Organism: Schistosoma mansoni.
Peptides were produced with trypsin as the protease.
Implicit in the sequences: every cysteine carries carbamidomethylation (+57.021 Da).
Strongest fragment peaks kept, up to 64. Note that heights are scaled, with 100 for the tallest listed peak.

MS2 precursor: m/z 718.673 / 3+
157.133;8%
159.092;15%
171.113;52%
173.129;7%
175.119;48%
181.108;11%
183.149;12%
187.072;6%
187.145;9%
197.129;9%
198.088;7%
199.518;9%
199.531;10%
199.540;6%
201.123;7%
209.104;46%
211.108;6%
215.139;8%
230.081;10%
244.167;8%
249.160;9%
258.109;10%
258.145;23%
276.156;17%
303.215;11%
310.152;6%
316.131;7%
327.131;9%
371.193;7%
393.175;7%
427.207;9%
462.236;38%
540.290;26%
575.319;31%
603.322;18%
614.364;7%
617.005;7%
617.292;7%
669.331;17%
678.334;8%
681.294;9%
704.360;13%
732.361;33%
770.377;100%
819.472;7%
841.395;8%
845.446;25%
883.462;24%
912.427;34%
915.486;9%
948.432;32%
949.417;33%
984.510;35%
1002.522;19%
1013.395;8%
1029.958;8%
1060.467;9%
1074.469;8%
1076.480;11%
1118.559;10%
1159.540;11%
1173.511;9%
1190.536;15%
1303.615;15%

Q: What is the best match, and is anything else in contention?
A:
- AVIGEAYM[+15.9949]LNQDEELWEK - near certain, 99%

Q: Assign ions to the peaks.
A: 159.092 -> immonium W, 171.113 -> b2, 258.109 -> int(GEA), 258.145 -> y2-H2O, 276.156 -> y2, 371.193 -> int(IGEA), 462.236 -> y3, 575.319 -> y4, 704.360 -> b7, 948.432 -> y7, 1076.480 -> y8, 1173.511 -> y9-NH3, 1190.536 -> y9, 1303.615 -> y10

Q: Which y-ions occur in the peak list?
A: y2, y3, y4, y7, y8, y9 and y10.